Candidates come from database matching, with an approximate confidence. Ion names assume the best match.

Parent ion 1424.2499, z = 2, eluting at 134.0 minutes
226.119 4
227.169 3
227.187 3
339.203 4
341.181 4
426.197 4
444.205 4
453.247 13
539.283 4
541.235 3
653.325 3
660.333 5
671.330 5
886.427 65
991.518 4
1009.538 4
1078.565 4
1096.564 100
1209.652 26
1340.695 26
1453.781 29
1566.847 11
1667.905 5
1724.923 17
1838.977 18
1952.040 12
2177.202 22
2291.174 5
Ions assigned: y5 (660.333); y7 +PE (886.427); y9 +PI (1096.564); y10 +L (1209.652); y11 +M (1340.695); y12 +I (1453.781); y13 +I (1566.847); y14 +T (1667.905); y15 +G (1724.923); y16 +N (1838.977); y17 +L (1952.040); y19 +PQ (2177.202); y20 +N (2291.174); b5 (444.205); b7 +IN (671.330); b10 +PQL (1009.538); y9-H2O (1078.565); b5-H2O (426.197); b6-H2O (539.283); b7-H2O (653.325); b10-H2O (991.518); int(PQ) (226.119); int(PQL) (339.203); int(INPQ) (453.247)
Rank 1: ESGLGINPQLNGTIIMLPIPELNEER
Assignment confidence: very strong, 99%
Calculated mass: 2846.4848 Da | Precursor mass error: +0.2 ppm | Intensity explained: 97% | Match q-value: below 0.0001 | Source protein: Ribosome-recycling factor (frr, A1B966) | Location: 87-112 | Taxon: Paracoccus denitrificans | Residues the ladder does not order: E1-G5, P8-Q9, P18-I19, P20-E21, L22-R26

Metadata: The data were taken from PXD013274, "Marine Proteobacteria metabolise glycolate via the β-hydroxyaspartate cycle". The material is from Paracoccus denitrificans PD1222. Recorded for this sample: strain: PD1222; material: cells; time: mid-exponential phase; extract: SDS lysate, tryptic peptides (SP3). The digestion used trypsin. Instrument = Q Exactive.